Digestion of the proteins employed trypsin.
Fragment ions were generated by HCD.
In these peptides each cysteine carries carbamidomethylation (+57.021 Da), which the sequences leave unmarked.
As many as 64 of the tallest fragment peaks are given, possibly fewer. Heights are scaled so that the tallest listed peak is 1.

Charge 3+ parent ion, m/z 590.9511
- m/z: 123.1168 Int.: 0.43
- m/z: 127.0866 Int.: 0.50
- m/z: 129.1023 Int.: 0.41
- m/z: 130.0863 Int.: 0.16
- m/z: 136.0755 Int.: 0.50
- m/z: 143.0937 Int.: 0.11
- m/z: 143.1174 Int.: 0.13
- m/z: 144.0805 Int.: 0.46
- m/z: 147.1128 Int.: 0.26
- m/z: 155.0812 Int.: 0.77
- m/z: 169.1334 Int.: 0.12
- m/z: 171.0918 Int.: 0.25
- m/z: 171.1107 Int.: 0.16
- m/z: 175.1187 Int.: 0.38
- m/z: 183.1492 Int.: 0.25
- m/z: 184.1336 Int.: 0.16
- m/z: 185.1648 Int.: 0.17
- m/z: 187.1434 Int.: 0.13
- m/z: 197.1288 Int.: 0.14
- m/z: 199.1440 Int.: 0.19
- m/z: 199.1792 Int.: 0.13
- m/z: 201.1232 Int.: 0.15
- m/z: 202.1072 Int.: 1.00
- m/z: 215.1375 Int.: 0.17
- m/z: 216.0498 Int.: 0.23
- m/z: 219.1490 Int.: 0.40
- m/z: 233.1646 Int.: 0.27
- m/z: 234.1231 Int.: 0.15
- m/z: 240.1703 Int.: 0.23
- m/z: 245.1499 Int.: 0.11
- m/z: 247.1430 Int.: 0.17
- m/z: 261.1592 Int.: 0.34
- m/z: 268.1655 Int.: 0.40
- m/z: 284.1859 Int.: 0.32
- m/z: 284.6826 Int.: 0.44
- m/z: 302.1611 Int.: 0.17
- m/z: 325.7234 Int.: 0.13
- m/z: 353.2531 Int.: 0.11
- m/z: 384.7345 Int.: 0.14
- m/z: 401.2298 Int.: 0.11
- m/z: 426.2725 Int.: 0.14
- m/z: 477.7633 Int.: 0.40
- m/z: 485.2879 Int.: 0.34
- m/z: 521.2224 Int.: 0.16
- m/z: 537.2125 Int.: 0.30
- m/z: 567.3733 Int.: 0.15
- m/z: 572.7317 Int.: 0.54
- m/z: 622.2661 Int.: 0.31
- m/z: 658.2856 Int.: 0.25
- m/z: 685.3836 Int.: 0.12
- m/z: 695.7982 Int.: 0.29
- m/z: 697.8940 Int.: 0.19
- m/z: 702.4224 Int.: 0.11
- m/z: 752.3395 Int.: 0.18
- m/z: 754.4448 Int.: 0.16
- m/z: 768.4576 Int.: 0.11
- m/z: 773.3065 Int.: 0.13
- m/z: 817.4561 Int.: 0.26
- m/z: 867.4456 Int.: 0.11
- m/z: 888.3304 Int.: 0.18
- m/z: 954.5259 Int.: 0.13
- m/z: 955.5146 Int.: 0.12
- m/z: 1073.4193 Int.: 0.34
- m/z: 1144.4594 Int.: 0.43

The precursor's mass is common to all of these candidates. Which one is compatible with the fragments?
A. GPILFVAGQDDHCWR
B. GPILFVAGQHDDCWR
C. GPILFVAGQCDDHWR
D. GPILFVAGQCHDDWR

Candidate A. Matches among the b and y ions: 14 for A, 12 for B, 11 for C and 11 for D.

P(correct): 99%
Labelled peaks: 175.1187 -> y1, 521.2224 -> y3, 658.2856 -> y4, 773.3065 -> y5, 888.3304 -> y6, 1073.4193 -> y8, 537.2125 -> y8²⁺, 1144.4594 -> y9, 572.7317 -> y9²⁺, 622.2661 -> y10²⁺, 695.7982 -> y11²⁺, 752.3395 -> y12²⁺, 155.0812 -> b2, 268.1655 -> b3, 127.0866 -> a2, 240.1703 -> a3